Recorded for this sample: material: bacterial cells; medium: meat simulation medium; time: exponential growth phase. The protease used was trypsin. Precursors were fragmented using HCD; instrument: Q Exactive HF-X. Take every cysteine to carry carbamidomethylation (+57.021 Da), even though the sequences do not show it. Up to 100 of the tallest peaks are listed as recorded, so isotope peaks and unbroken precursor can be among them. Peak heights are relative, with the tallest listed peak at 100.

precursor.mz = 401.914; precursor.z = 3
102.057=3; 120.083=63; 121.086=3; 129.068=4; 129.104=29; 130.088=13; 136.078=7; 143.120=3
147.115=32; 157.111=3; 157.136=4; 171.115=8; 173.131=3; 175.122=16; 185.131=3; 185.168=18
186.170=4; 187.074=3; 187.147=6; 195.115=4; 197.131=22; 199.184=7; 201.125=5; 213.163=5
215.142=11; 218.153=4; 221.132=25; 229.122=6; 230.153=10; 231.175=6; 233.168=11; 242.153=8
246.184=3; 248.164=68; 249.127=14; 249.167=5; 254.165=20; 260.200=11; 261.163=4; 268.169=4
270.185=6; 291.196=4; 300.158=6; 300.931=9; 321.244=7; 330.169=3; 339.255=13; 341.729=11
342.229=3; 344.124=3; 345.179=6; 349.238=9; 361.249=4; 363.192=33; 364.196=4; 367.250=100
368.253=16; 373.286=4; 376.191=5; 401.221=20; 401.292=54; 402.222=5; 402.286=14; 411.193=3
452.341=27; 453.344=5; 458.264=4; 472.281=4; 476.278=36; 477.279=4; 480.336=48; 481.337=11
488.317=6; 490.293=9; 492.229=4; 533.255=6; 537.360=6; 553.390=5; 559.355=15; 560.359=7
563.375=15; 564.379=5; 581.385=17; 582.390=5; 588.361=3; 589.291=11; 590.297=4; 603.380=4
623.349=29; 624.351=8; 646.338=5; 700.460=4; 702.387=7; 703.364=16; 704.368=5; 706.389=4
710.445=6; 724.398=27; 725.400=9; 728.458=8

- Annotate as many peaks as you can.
  147.115 is y1, 248.164 is y2, 363.192 is y3, 476.278 is y4, 623.349 is y5, 724.398 is y6, 254.165 is b2, 367.250 is b3, 480.336 is b4, 581.385 is b5, 291.196 is b5++, 728.458 is b6, 129.104 is y1-H2O, 130.088 is y1-NH3, 230.153 is y2-H2O, 345.179 is y3-H2O, 458.264 is y4-H2O, 706.389 is y6-H2O, 349.238 is b3-H2O, 175.122 is b3-H2O++, 563.375 is b5-H2O, 710.445 is b6-H2O, 339.255 is a3, 452.341 is a4, 553.390 is a5, 700.460 is a6, 187.147 is internal-IT-CO, 197.131 is internal-IT-H2O, 201.125 is internal-ID-CO, 215.142 is internal-IT, 221.132 is internal-TF-CO, 229.122 is internal-ID, 233.168 is internal-FI-CO, 249.127 is internal-TF, 261.163 is internal-FI, 330.169 is internal-IDT, 376.191 is internal-FID, 120.083 is imm. F, 121.086 is imm. F isotope, 249.167 is y2 isotope, 364.196 is y3 isotope, 368.253 is b3 isotope, 453.344 is a4 isotope, 477.279 is y4 isotope, 481.337 is b4 isotope, 564.379 is b5-H2O isotope, 582.390 is b5 isotope, 624.351 is y5 isotope, 725.400 is y6 isotope

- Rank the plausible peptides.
  RPIITFIDTK - 0.99

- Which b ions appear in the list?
  b2, b3, b4, b5 and b6.

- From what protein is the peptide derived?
  Acetyl-coenzyme A carboxylase carboxyl transferase subunit alpha (accA, A0A1D2LE85, Brochothrix thermosphacta), residues 151 to 160.

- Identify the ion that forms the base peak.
  m/z: 367.250 | Ion: b3 | Description: the first 3 residues (RPI), charge 1+